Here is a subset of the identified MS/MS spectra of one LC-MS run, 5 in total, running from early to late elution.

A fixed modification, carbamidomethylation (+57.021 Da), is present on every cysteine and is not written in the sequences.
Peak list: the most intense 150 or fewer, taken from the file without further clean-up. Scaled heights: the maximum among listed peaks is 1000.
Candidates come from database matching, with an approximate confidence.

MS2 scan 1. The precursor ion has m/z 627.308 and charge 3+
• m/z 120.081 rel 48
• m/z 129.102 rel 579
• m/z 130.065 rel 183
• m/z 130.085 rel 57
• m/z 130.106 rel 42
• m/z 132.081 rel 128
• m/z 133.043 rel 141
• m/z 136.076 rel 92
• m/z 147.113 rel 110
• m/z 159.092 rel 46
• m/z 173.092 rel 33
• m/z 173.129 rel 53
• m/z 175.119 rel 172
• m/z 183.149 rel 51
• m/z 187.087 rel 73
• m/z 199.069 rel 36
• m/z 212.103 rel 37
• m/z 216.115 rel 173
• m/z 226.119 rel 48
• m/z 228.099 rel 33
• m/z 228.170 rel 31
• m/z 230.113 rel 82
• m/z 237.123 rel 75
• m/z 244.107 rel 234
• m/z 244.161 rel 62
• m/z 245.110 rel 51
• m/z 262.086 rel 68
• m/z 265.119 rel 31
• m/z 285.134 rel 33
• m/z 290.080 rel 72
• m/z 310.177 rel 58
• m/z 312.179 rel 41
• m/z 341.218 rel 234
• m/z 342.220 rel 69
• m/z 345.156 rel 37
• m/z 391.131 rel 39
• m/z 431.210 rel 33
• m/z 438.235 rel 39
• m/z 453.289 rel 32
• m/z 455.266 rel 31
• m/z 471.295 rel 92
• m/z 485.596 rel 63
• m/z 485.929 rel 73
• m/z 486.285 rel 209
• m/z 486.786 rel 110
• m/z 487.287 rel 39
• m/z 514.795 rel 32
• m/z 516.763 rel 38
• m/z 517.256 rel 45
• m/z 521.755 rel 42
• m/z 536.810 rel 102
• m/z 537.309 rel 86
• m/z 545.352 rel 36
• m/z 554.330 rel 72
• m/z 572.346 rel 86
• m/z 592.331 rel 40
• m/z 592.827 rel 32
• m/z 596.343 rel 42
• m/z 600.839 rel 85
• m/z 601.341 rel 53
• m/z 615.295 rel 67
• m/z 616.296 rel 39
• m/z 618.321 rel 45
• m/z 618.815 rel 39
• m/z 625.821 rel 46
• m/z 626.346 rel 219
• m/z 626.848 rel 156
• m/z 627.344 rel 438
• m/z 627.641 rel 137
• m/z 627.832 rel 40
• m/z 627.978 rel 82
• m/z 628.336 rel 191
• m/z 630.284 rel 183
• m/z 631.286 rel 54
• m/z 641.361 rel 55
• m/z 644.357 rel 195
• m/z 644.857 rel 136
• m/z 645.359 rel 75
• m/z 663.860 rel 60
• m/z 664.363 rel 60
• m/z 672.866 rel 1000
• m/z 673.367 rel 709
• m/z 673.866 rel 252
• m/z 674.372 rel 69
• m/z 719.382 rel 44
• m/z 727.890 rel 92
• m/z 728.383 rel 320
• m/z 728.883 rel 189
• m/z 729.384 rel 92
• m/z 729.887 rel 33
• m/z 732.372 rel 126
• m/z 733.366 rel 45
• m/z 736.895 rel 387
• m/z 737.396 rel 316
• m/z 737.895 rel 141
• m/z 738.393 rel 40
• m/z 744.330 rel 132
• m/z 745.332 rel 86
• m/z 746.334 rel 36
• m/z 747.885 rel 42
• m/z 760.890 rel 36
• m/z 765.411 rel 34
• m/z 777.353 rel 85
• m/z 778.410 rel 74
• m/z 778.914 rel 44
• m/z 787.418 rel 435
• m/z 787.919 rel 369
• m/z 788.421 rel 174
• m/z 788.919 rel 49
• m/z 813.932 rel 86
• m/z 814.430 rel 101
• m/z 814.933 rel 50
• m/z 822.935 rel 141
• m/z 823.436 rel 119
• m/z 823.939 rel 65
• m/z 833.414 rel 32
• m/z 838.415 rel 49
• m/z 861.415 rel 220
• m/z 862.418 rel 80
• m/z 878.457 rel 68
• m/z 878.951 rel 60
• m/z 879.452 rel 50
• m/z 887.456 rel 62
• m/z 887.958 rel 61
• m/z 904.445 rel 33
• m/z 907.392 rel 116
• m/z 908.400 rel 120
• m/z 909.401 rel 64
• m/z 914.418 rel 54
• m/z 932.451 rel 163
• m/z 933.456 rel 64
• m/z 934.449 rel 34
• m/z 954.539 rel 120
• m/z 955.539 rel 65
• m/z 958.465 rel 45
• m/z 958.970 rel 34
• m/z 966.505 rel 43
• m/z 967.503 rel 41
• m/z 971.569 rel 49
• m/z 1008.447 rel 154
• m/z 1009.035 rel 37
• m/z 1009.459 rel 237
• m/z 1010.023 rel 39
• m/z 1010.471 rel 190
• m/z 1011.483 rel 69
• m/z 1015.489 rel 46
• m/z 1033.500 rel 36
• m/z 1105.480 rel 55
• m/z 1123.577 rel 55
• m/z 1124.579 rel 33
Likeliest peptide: RDGSVDFHKDWVQYK [90%]
Explained intensity: 10% | Measured neutral mass: 1878.902 Da | Order taken from the database: R1-D6, D10-V12
Annotation:
129.102 y1-H2O
630.284 b6
147.113 y1
136.076 imm. Y
777.353 b7
310.177 y2
130.085 y1-NH3
914.418 b8
631.286 b6 isotope
838.415 y6
120.081 imm. F
159.092 imm. W
966.505 y7
521.755 b9++
130.106 y1-H2O isotope
967.503 y7 isotope
438.235 y3
Probably co-isolated: GWTYECNPPK (2+, m/z 626.28): b2 244.107, y3 341.218, b3 345.156, y5 615.295, y8 1008.447

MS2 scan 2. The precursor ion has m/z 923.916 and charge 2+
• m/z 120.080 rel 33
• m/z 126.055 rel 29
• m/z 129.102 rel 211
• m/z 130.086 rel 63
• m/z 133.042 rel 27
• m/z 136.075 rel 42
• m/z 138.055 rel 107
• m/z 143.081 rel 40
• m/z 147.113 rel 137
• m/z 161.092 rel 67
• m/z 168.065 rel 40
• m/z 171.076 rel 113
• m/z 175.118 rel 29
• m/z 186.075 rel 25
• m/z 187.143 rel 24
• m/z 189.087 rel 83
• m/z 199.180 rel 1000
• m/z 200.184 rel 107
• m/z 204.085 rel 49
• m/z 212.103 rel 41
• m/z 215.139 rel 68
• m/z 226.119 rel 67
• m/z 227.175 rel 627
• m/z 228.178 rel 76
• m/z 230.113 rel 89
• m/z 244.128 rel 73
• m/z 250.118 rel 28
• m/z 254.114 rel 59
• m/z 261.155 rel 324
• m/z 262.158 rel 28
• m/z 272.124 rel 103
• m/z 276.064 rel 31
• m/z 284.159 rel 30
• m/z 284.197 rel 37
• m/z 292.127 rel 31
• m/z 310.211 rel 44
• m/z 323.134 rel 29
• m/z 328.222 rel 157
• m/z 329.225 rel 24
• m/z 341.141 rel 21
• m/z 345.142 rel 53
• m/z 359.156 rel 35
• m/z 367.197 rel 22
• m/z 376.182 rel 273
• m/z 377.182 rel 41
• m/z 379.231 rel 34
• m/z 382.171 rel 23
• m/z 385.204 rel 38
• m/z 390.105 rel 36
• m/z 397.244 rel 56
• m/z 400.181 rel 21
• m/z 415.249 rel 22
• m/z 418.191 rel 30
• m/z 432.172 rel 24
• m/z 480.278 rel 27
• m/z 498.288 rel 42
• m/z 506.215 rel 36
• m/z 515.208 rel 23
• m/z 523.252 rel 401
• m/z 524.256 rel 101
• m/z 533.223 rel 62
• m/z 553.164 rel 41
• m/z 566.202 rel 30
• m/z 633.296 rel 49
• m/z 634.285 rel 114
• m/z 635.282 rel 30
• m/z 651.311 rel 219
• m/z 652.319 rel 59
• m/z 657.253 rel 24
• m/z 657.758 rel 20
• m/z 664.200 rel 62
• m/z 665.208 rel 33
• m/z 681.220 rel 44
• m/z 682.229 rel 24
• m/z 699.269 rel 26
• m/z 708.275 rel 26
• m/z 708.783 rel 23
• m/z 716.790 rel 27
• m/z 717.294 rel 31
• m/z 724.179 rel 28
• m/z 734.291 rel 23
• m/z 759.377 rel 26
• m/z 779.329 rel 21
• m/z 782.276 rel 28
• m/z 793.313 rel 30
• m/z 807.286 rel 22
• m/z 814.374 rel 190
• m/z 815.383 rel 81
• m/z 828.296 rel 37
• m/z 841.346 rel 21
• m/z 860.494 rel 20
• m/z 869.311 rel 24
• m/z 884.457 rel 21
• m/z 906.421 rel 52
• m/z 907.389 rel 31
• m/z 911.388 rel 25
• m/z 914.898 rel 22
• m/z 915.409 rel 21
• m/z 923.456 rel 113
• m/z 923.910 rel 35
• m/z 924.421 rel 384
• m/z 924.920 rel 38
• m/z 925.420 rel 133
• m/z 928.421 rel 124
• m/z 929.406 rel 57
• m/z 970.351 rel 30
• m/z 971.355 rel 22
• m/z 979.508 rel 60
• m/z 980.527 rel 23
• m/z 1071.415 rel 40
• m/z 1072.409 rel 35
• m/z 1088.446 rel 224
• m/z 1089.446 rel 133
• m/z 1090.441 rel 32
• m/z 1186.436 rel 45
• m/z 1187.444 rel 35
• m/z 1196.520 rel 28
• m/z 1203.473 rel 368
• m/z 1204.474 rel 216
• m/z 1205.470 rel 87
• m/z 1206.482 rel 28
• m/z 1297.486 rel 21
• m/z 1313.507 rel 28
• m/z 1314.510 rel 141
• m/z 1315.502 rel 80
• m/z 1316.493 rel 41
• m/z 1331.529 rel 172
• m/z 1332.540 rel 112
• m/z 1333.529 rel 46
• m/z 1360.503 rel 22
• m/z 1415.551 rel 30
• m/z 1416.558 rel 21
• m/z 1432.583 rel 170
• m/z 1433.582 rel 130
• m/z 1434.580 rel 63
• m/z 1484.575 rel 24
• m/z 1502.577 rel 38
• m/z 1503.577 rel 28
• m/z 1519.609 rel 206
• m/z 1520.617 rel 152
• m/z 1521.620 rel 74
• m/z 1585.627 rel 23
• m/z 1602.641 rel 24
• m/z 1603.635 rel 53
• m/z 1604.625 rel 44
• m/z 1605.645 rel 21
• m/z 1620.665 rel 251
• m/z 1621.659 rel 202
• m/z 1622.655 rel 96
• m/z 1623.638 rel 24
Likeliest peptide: LITSTQDCNYQFDNK [99%]
Explained intensity: 75% | Species: Dicentrarchus labrax | Measured neutral mass: 1845.817 Da | Order taken from the database: none
Annotation:
199.180 a2
227.175 b2
523.252 y4
1203.473 y9
261.155 y2
376.182 y3
1620.665 y13
1088.446 y8
651.311 y5
1204.474 y9 isotope
129.102 y1-H2O
1519.609 y12
1621.659 y13 isotope
814.374 y6
1331.529 y10
1432.583 y11
328.222 b3
1520.617 y12 isotope
1314.510 y10-NH3
147.113 y1
1089.446 y8 isotope
1433.582 y11 isotope
928.421 y7
634.285 y5-NH3
171.076 internal TS-H2O
1332.540 y10 isotope
200.184 a2 isotope
524.256 y4 isotope
1622.655 y13 2nd isotope
230.113 internal TQ
1205.470 y9 2nd isotope
189.087 internal TS
815.383 y6 isotope
228.178 b2 isotope
1521.620 y12 2nd isotope
244.128 y2-NH3
215.139 internal IT
161.092 internal TS-CO
130.086 y1-NH3
1434.580 y11 2nd isotope
652.319 y5 isotope
397.244 b4-H2O
345.142 internal TQD
1603.635 y13-NH3
633.296 y5-H2O
1186.436 y9-NH3
1604.625 y13-NH3 isotope
310.211 b3-H2O
136.075 imm. Y
498.288 b5-H2O
212.103 internal TQ-H2O
377.182 y3 isotope
1071.415 y8-NH3
1502.577 y12-NH3
390.105 internal DCN
1072.409 y8-NH3 isotope
1187.444 y9-NH3 isotope
359.156 y3-NH3
120.080 imm. F
1090.441 y8 2nd isotope
717.294 y11++ isotope
276.064 internal DC
292.127 internal YQ
418.191 internal TSTQ
566.202 internal CNYQ
1415.551 y11-NH3
1206.482 y9 3rd isotope
1196.520 b10
1503.577 y12-NH3 isotope
1313.507 y10-H2O
262.158 y2 isotope
716.790 y11++
133.042 imm. C(cam)
708.275 y11-NH3++
911.388 y7-NH3
187.143 internal IT-CO
329.225 b3 isotope
432.172 internal STQD
1602.641 y13-H2O
708.783 y11-NH3++ isotope
1416.558 y11-NH3 isotope

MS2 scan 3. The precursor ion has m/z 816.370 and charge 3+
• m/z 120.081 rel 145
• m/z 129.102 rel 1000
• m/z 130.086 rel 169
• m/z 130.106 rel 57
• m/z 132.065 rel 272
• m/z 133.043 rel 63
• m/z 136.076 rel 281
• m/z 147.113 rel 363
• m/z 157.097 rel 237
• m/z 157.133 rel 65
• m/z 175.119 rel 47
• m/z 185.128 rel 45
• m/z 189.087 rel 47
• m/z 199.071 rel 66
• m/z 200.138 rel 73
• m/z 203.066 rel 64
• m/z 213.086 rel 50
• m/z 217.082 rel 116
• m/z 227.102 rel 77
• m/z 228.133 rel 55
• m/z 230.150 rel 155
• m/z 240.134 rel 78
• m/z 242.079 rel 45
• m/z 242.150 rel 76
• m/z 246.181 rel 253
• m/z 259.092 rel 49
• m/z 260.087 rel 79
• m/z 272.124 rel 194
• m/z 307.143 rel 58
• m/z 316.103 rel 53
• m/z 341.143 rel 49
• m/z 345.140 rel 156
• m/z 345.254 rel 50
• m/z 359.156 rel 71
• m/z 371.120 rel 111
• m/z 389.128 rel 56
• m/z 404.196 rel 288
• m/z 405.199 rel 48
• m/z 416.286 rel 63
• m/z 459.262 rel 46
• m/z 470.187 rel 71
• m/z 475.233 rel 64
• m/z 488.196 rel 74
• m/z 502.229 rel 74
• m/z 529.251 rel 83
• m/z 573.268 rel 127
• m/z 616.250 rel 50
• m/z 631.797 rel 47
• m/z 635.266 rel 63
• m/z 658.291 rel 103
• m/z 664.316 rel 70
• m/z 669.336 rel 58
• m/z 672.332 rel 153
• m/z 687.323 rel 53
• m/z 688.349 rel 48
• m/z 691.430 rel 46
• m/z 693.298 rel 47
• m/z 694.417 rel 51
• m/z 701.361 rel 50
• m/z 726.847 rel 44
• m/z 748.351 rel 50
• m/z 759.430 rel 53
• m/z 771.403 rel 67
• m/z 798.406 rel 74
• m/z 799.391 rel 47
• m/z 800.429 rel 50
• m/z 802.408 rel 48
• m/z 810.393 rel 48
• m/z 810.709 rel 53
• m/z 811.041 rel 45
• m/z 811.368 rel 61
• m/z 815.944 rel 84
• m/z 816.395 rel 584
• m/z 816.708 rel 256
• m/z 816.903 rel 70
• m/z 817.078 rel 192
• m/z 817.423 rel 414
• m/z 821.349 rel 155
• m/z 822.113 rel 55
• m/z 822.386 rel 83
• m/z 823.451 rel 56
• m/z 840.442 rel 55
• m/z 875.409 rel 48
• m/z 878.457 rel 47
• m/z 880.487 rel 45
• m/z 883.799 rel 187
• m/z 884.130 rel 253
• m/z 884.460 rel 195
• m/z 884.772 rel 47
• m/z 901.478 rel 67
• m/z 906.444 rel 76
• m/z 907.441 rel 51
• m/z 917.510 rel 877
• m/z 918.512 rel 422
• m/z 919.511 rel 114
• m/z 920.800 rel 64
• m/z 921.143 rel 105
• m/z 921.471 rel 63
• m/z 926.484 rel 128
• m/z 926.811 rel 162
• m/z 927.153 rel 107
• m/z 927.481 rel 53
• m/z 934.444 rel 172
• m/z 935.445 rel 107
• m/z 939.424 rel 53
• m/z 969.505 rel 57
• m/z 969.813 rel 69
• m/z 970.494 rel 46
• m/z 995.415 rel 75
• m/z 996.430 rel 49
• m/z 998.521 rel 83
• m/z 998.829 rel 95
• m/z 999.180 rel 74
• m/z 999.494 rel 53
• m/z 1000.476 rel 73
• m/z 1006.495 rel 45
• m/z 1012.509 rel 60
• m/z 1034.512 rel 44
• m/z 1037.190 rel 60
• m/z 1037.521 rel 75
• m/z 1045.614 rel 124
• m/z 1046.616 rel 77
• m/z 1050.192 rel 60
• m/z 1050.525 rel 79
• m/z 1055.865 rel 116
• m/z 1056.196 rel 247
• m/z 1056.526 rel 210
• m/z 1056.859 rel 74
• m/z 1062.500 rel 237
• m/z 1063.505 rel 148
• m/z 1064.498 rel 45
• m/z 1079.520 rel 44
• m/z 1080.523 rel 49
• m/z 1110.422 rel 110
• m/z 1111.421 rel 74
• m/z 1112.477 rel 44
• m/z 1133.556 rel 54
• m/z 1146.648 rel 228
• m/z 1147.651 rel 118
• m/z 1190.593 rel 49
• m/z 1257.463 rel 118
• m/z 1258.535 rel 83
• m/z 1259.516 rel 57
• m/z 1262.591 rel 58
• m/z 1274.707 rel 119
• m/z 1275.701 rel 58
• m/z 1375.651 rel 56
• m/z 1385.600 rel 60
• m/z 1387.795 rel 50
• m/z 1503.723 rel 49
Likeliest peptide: RAWDEYLQKFDSCICAPCK [99%]
Explained intensity: 24% | Species: Dicentrarchus labrax | Measured neutral mass: 2446.088 Da | Order taken from the database: R1-D4, Y6-L7, S12-C13
Annotation:
129.102 y1-H2O
147.113 y1
404.196 y3
136.076 imm. Y
1062.500 b8
934.444 b7
130.086 y1-NH3
1063.505 b8 isotope
120.081 imm. F
935.445 b7 isotope
658.291 b5
529.251 b4
906.444 a7
995.415 y8
475.233 y4
133.043 imm. C(cam)
635.266 y5
1385.600 y11
669.336 b10++
307.143 y2
130.106 y1-H2O isotope
907.441 a7 isotope
748.351 y6
1190.593 b9
405.199 y3 isotope
693.298 y11++
726.847 b11++

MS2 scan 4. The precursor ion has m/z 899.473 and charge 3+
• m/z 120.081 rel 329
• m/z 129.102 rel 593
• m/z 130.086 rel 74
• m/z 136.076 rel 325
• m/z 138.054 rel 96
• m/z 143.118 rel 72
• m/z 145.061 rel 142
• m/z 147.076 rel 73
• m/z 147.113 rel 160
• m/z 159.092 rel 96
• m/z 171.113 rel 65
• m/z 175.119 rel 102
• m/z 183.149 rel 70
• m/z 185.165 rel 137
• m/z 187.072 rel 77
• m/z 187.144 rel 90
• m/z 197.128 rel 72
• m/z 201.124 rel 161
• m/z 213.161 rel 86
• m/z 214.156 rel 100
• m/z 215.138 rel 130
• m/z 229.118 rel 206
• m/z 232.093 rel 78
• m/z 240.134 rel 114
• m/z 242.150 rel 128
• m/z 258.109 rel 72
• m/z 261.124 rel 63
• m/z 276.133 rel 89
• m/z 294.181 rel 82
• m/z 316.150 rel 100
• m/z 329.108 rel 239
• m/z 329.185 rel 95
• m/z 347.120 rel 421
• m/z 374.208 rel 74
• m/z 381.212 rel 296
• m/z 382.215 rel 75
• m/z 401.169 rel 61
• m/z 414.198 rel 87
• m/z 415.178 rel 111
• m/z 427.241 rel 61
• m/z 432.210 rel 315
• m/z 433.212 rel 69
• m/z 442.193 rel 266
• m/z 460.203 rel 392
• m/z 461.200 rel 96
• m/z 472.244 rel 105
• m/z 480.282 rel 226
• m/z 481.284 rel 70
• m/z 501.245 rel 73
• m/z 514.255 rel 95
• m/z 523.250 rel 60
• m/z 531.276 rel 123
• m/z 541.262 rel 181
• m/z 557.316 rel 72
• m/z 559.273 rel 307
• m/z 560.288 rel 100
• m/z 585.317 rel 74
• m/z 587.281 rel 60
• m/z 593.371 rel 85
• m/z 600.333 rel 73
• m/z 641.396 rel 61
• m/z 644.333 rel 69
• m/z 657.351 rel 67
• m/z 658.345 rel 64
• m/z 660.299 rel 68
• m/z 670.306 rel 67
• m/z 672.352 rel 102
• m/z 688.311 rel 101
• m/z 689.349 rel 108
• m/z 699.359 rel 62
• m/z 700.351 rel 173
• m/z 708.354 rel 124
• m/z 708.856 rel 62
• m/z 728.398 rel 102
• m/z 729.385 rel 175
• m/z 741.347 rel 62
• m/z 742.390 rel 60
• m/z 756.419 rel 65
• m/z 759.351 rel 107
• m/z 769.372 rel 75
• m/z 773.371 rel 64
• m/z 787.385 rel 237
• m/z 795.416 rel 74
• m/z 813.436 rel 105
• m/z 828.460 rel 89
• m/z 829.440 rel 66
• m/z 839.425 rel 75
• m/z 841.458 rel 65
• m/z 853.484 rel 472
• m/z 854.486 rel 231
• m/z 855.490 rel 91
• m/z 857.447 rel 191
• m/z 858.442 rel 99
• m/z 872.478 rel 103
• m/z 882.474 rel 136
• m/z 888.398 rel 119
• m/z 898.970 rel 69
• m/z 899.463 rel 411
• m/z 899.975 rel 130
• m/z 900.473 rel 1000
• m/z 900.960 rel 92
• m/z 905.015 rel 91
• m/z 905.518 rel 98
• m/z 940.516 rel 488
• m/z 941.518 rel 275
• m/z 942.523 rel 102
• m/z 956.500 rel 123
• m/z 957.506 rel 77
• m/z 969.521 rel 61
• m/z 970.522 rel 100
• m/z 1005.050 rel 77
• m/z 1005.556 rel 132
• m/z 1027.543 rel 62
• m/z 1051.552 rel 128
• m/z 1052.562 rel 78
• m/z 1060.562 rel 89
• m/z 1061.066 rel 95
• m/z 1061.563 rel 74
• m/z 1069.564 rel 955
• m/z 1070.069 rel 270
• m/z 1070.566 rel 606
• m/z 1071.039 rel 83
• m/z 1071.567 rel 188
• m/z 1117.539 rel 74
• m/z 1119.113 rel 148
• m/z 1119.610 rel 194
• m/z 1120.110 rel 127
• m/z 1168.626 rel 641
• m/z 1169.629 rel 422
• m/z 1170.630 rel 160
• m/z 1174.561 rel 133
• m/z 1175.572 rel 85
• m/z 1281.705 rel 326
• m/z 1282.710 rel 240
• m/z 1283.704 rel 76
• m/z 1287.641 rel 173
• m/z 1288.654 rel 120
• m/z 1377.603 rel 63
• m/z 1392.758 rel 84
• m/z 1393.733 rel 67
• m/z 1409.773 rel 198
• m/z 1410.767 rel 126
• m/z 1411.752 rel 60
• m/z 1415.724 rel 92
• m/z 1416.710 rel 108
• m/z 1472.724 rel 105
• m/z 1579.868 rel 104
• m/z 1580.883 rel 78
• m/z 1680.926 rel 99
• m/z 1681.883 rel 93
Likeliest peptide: SGSDLVEAEKTGIQIVESPYIVSFK [99%]
Explained intensity: 67% | Species: Dicentrarchus labrax | Measured neutral mass: 2695.397 Da | Order taken from the database: S1-G2
Annotation:
1069.564 y9
1168.626 y10
1070.566 y9 isotope
129.102 y1-H2O
940.516 y8
853.484 y7
1169.629 y10 isotope
347.120 b4
460.203 b5
120.081 imm. F
1281.705 y11
136.076 imm. Y
432.210 a5
559.273 b6
381.212 y3
941.518 y8 isotope
442.193 b5-H2O
1282.710 y11 isotope
329.108 b4-H2O
854.486 y7 isotope
480.282 y4
229.118 internal DL
1409.773 y12
1119.610 y20++ isotope
1071.567 y9 2nd isotope
541.262 b6-H2O
1287.641 b13
201.124 internal DL-CO
1170.630 y10 2nd isotope
147.113 y1
1119.113 y20++
145.061 b2
185.165 internal LV-CO
1174.561 b12
1005.556 y18++ isotope
242.150 internal IQ
1051.552 y9-H2O
1120.110 y20++ 2nd isotope
1410.767 y12 isotope
708.354 b14++
531.276 a6
1288.654 b13 isotope
888.398 b9
759.351 b8
1579.868 y14
942.523 y8 2nd isotope
688.311 b7
214.156 internal IQ-CO
316.150 internal SDL
1680.926 y15
905.518 y16++ isotope
1061.066 y19-H2O++ isotope
329.185 internal AEK
1415.724 b14
905.015 y16++
855.490 y7 2nd isotope
1060.562 y19-H2O++
213.161 internal LV
593.371 y5
1175.572 b12 isotope
1392.758 y12-NH3
294.181 y2
1052.562 y9-H2O isotope
1580.883 y14 isotope
232.093 b3
1005.050 y18++
1283.704 y11 2nd isotope
382.215 y3 isotope
130.086 y1-NH3
1117.539 b11
1061.563 y19-H2O++ 2nd isotope
374.208 internal PYI
143.118 internal GI-CO
481.284 y4 isotope
644.333 b13++
433.212 a5 isotope
670.306 b7-H2O
171.113 internal GI
756.419 y6
261.124 internal PY
708.856 b14++ isotope
699.359 b14-H2O++
741.347 b8-H2O
969.521 y17++
427.241 y7++

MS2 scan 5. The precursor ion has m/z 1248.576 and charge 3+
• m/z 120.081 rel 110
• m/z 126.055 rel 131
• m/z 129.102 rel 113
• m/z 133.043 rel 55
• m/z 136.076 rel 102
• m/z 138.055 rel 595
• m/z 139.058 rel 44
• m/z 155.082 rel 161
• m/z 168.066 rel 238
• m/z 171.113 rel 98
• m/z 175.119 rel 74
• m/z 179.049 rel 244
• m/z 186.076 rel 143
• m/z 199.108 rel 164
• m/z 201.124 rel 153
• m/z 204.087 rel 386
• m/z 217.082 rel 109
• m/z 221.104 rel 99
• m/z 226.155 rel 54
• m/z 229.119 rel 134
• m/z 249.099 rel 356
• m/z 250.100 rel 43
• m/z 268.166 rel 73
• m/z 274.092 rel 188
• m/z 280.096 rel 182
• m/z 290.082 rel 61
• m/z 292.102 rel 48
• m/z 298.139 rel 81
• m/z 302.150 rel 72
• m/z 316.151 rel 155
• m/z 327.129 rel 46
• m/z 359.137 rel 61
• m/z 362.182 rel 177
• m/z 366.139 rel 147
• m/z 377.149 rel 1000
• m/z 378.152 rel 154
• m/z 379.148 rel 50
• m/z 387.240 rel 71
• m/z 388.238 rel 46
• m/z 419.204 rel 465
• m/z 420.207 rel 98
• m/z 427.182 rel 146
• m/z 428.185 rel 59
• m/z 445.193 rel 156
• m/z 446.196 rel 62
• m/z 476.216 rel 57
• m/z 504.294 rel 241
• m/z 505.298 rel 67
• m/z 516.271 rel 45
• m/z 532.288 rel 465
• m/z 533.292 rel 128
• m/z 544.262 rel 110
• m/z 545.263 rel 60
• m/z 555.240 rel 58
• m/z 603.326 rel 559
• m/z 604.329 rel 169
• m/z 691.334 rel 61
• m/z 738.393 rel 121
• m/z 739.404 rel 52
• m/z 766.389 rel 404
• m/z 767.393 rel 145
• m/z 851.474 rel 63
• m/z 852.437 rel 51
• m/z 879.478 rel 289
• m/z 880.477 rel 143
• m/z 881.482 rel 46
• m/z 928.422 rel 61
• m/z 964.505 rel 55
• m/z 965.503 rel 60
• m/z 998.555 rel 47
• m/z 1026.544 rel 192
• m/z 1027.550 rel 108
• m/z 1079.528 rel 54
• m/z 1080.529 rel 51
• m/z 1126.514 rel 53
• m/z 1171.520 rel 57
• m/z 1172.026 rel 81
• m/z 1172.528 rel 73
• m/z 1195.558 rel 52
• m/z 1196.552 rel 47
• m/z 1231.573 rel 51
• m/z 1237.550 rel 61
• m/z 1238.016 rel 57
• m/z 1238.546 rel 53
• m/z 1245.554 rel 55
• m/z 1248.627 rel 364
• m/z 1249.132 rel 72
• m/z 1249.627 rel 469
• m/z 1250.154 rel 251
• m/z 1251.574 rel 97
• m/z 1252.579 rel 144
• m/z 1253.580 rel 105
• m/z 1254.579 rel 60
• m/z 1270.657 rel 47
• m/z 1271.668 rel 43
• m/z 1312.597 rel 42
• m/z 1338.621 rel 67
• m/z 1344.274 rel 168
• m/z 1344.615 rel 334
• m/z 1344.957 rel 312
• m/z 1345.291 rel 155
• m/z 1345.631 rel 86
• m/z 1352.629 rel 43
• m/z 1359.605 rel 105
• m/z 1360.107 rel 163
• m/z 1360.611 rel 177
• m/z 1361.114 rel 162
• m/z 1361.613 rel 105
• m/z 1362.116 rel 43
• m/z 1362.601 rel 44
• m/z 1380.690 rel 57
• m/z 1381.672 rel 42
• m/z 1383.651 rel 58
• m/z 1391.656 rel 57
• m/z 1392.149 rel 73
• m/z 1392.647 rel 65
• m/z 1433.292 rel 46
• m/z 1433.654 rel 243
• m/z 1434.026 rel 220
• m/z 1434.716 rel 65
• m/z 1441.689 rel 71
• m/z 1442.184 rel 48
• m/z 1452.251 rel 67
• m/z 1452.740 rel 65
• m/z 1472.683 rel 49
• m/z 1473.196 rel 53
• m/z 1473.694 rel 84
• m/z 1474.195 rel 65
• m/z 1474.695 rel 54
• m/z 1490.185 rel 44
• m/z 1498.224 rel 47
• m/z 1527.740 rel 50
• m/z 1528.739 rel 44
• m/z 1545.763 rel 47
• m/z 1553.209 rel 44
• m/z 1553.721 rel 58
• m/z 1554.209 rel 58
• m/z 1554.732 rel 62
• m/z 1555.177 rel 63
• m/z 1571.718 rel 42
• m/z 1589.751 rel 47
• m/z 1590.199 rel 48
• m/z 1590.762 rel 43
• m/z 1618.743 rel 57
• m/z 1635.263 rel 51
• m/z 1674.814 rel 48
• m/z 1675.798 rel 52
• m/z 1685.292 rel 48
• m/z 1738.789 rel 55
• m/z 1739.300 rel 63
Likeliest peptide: [Gln->pyro-Glu]-QHLGLAYLFPFPTYSHCGTVDQEHVINCVPTC [90%]
Explained intensity: 44% | Species: Dicentrarchus labrax | Measured neutral mass: 3742.706 Da | Order taken from the database: Q1-H2, P10-F11, P12-H24, V25-N27
Annotation:
377.149 y3
603.326 b6
532.288 b5
419.204 b4
766.389 b7
249.099 b2
879.478 b8
179.049 y1
504.294 a5
1026.544 b9
280.096 y2
362.182 b3
1360.611 y23++ 2nd isotope
604.329 b6 isotope
199.108 internal PT
1360.107 y23++ isotope
1361.114 y23++ 3rd isotope
316.151 internal TVD
378.152 y3 isotope
201.124 internal TV
767.393 b7 isotope
880.477 b8 isotope
533.292 b5 isotope
738.393 a7
120.081 imm. F
1027.550 b9 isotope
1359.605 y23++
136.076 imm. Y
221.104 a2
420.207 b4 isotope
171.113 internal LG
298.139 internal TVD-H2O
1392.149 b24++ isotope
505.298 a5 isotope
1392.647 b24++ 2nd isotope
851.474 a8
1554.732 b27++
359.137 y3-H2O
1237.550 y21++
476.216 y4
1391.656 b24++
133.043 imm. C(cam)
1270.657 b11
881.482 b8 2nd isotope
250.100 b2 isotope
1271.668 b11 isotope

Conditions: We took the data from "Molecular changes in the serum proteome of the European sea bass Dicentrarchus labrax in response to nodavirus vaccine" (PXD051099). Sample origin: Dicentrarchus labrax. Recorded for this sample: material: blood serum. The sample was digested using trypsin. The spectra were recorded on Orbitrap Exploris 480.